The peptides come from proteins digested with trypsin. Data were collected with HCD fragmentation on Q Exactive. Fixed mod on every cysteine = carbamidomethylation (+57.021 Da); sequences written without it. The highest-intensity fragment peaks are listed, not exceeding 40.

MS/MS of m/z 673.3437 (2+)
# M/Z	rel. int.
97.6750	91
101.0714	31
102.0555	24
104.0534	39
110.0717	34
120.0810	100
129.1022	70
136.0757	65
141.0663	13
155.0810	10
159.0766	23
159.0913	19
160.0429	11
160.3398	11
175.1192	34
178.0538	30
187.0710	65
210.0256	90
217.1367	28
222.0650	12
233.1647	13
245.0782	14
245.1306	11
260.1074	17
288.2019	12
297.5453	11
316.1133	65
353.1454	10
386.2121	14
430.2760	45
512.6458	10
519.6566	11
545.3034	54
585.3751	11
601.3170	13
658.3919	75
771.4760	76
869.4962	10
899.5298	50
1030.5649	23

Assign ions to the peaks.
- y1, 175.1192
- y2, 288.2019
- y4, 430.2760
- y5, 545.3034
- y6, 658.3919
- y7, 771.4760
- y8, 899.5298
- y9, 1030.5649
- b2, 187.0710
- b3, 316.1133
- a2, 159.0766
- internal DE, 245.0782
- internal MQ, 260.1074
- Imm-Q, 101.0714
- Imm-E, 102.0555
- Imm-M, 104.0534

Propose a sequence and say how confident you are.
ADEMQLLDAAIR - 0.99

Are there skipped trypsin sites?
No missed cleavages.

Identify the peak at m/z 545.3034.
The identity of the m/z 545.3034 peak is y5: the last 5 residues (DAAIR), charge 1+.

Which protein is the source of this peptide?
Major vault protein-like protein (LtaPh_2102200, A0A640KGN1, Leishmania tarentolae), residues 524 to 535.